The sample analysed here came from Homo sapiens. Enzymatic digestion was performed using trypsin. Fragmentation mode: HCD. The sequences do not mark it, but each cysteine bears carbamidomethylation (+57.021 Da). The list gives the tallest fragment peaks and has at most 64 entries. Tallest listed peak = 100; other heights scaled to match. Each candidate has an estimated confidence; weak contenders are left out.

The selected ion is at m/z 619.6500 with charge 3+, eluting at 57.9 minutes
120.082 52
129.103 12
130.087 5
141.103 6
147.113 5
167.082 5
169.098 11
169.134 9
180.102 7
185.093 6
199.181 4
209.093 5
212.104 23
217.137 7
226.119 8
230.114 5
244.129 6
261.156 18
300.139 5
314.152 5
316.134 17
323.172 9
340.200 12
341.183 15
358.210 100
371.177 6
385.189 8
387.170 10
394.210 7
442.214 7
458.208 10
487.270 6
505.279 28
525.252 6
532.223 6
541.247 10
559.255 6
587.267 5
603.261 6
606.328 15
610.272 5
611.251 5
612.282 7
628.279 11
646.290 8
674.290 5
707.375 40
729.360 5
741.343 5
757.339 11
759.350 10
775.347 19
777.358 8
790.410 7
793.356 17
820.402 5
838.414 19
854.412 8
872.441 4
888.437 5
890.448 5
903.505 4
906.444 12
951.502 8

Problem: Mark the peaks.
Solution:
120.08: F immonium
129.10: y1-H2O
130.09: y1-NH3
141.10: a2
147.11: y1
169.10: b2
212.10: int. PN
244.13: y2-NH3
261.16: y2
316.13: b3
323.17: b4-CH4SO
340.20: y3-H2O
341.18: y3-NH3
358.21: y3
387.17: b4
394.21: b5-CH4SO
458.21: b5
487.27: y4-H2O
505.28: y4
541.25: b6-H2O
559.26: b6
606.33: y5
628.28: b7-H2O
646.29: b7
707.38: y6
729.36: b8-CH4SO
775.35: b8-H2O
793.36: b8
820.40: y7-H2O
838.41: y7
888.44: b9-H2O
906.44: b9
951.50: y8

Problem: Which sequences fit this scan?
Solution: PAM[Oxidation]AATSFILMTTFPNK
Reliability: very strong, 99%
Competing matches: -

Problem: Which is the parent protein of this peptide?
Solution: NSFL1 cofactor p47 (NSFL1C, Q9UNZ2), residues 330 to 346.

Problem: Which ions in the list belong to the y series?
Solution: y1, y2, y3, y4, y5, y6, y7 and y8.